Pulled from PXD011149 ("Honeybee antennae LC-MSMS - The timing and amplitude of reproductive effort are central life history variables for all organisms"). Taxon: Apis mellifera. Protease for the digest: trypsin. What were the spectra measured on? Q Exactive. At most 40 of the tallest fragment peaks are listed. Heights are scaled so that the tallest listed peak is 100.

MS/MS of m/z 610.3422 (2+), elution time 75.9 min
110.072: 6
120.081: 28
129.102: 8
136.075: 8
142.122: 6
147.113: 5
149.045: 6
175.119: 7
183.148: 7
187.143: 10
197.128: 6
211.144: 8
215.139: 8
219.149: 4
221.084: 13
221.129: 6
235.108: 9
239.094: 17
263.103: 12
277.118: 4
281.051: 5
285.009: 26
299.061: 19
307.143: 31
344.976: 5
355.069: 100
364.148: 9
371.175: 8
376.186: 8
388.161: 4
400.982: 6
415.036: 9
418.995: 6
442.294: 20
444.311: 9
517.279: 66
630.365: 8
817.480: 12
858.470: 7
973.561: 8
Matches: {"LTFDLIPIC(+57.02)K": 0.99}
PTMs: carbamidomethylation on C9
Elemental formula: C57H94N12O15S
Mass error: +1.3 ppm
Matched intensity: 37%
Backbone bonds with an ion: 6 of 9
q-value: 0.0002
Protein's organism: Apis mellifera
Precursor neutral mass: 1218.670 Da
Assigned peaks: [(120.081, "imm F"), (129.102, "y1-H2O"), (147.113, "y1"), (187.143, "a2"), (197.128, "b2-H2O"), (215.139, "b2"), (307.143, "y2"), (364.148, "int. TFD"), (371.175, "int. PIC(+57.02)"), (376.186, "int. FDL"), (517.279, "y4"), (630.365, "y5"), (858.470, "y7")]